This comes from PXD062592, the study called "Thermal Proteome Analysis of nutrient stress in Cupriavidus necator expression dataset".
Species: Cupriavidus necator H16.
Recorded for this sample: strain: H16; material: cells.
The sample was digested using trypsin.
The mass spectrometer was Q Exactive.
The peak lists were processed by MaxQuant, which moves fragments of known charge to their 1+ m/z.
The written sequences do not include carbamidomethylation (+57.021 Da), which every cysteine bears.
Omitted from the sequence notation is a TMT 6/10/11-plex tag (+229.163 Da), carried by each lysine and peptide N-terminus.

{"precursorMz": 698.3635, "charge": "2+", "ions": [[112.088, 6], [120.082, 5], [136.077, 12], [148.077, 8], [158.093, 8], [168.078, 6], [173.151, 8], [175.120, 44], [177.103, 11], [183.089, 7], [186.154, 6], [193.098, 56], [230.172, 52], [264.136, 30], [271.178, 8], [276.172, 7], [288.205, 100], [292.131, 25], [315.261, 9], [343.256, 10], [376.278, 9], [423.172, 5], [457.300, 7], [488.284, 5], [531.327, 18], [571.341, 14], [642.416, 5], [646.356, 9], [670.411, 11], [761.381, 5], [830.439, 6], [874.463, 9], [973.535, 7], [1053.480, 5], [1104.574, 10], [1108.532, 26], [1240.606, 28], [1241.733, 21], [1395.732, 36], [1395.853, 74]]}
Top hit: LNNVCYDIR
Posterior probability: 99%
Modifications: only the fixed ones; Formula: C57[13C]4H99N16[15N]O18S; Monoisotopic mass: 1394.7179 Da; Precursor error: -3.9 ppm; Matched intensity: 50%; Bonds covered: 7 of 8; Protein match: alanine transaminase (H16_A2267, Q0K9F7); Protein's organism: Cupriavidus necator; Precursor neutral mass: 1394.712 Da; Residues whose order the peaks leave open: Y6-D7
Marked peaks: imm R-17 = 112.09, imm Y = 136.08, y1-17 = 158.09, y1 = 175.12, whole tag = 230.17, y2-17 = 271.18, y2 = 288.21, a1 = 315.26, b1 = 343.26, internal VCY = 423.17, b2 = 457.30, b3 = 571.34, a4 = 642.42, b4 = 670.41, b5 = 830.44, y8 = 1053.48, b7 = 1108.53, precursor = 1395.73